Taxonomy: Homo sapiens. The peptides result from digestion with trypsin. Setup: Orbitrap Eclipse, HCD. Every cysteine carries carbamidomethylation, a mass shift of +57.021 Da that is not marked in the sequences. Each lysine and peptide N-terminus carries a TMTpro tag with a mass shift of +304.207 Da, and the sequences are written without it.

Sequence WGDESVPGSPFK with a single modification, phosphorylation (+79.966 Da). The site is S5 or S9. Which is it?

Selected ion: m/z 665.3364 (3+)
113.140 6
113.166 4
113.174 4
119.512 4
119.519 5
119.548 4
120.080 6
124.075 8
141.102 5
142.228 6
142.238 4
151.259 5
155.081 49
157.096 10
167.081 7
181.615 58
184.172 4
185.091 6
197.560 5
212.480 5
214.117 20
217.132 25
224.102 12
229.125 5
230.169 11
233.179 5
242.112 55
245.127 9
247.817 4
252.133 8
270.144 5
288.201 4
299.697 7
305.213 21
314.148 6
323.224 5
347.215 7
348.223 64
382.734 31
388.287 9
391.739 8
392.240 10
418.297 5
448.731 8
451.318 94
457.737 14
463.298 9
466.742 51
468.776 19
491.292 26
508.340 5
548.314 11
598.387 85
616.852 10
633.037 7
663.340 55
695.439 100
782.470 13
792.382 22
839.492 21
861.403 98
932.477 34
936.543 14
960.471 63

The modification is on S5: WGDES[+79.9663]VPGSPFK. Ion evidence (y6^2 at 468.776, y5 at 839.492 and y6 at 936.543) fits S5, not S9.

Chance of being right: 0.99
Fragment assignments: 695.439 is y3 | 861.403 is b5-H3PO4 | 451.318 is y1 | 598.387 is y2 | 348.223 is y3^2 | 960.471 is b6-H3PO4 | 663.340 is b3 | 242.112 is int. PGS | 155.081 is int. PG | 382.734 is y4-H2O^2 | 491.292 is b1 | 217.132 is int. PF-CO | 792.382 is b4 | 305.213 is intact tag | 839.492 is y5 | 468.776 is y6^2 | 936.543 is y6 | 782.470 is y4 | 224.102 is int. PGS-H2O | 548.314 is b2 | 157.096 is int. SP-CO | 245.127 is int. PF | 463.298 is a1 | 391.739 is y4^2 | 167.081 is int. SP-H2O | 299.697 is y2^2 | 185.091 is int. SP | 120.080 is imm F